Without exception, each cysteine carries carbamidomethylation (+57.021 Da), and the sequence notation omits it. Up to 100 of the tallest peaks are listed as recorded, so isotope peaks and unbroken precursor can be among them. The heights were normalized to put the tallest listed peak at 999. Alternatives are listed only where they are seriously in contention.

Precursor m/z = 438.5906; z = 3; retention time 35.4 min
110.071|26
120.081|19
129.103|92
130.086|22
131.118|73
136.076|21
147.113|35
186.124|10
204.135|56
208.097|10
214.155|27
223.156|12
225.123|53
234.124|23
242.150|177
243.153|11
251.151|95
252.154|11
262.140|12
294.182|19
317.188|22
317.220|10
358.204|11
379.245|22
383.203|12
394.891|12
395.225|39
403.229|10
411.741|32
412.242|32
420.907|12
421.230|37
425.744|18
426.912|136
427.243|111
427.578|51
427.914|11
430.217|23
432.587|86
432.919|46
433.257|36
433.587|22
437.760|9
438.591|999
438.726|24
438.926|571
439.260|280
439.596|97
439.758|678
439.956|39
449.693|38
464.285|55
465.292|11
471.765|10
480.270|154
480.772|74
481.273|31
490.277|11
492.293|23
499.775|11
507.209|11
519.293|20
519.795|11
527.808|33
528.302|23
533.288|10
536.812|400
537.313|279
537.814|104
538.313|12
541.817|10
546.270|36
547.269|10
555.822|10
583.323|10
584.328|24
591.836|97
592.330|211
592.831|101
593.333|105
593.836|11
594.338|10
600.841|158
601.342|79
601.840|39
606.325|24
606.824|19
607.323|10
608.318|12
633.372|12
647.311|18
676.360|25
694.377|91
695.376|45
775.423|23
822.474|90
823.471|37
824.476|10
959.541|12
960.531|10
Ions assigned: 110.071 is imm(H); 120.081 is imm(F); 129.103 is y1-H2O; 130.086 is y1-NH3; 147.113 is y1; 186.124 is y2-H2O; 204.135 is y2; 214.155 is a2; 223.156 is LH-CO internal; 225.123 is b2-NH3; 242.150 is b2; 243.153 is b2 isotope; 251.151 is LH internal; 252.154 is LH internal isotope; 317.220 is y3; 379.245 is LHK internal; 403.229 is y7-NH3 2+; 411.741 is y7 2+; 412.242 is y7 2+ isotope; 425.744 is b7 2+; 432.587 is parent-H2O 3+; 432.919 is parent-H2O 3+ isotope; 433.257 is parent-H2O 3+ 2nd isotope; 433.587 is parent-H2O 3+ 3rd isotope; 438.591 is parent 3+; 438.926 is parent 3+ isotope; 439.260 is parent 3+ 2nd isotope; 439.596 is parent 3+ 3rd isotope; 464.285 is y4; 465.292 is y4 isotope; 480.270 is y8 2+; 480.772 is y8 2+ isotope; 481.273 is y8 2+ 2nd isotope; 490.277 is b8-H2O 2+; 492.293 is b4; 527.808 is y9-H2O 2+; 528.302 is y9-NH3 2+; 536.812 is y9 2+; 537.313 is y9 2+ isotope; 537.814 is y9 2+ 2nd isotope; 538.313 is y9 2+ 3rd isotope; 555.822 is b9 2+; 584.328 is b10 2+; 591.836 is y10-H2O 2+; 592.330 is y10-NH3 2+; 592.831 is y10-NH3 2+ isotope; 593.333 is y10-NH3 2+ 2nd isotope; 593.836 is y10-NH3 2+ 3rd isotope; 600.841 is y10 2+; 601.342 is y10 2+ isotope; 601.840 is y10 2+ 2nd isotope; 676.360 is y6-H2O; 694.377 is y6; 695.376 is y6 isotope; 822.474 is y7; 823.471 is y7 isotope; 824.476 is y7 2nd isotope; 959.541 is y8
Candidate peptides:
* LQLHKTEFLGK	99%
Modified residues: none
Chemical formula: C61H100N16O16
Theoretical neutral mass: 1312.7503 Da
Precursor error: -0.3 ppm
Matched intensity: 76%
Bonds covered: 9 of 10

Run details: Sample organism: Homo sapiens. Peptides were produced with trypsin as the protease. Frag. method: HCD.